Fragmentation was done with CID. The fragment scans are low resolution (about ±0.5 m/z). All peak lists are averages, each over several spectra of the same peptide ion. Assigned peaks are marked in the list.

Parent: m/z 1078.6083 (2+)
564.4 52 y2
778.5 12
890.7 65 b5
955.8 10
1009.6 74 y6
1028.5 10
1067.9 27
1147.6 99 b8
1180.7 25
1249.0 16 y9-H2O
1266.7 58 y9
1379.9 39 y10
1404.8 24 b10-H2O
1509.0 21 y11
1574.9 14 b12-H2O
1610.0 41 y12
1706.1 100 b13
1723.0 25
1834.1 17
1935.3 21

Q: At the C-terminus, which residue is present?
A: Residue: lysine (K).

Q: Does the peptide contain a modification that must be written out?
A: Yes. To be listed: an iTRAQ 8-plex tag on the N-terminus, carbamidomethylation on C9 and an iTRAQ 8-plex tag on K14.

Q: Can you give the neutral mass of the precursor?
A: 2155.202 Da, which is the difference m/z − 1.00728 multiplied by 2.

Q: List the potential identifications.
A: [+304.2054]-IETELSGIC[+57.0215]DGILK[+304.2054] (firm)

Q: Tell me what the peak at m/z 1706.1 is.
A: Peak m/z 1706.1 -> b13: the first 13 residues (IETELSGICDGIL), charge 1+.

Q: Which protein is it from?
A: 14-3-3-like protein GF14 omega (GRF2, Q01525), residues 92 to 105.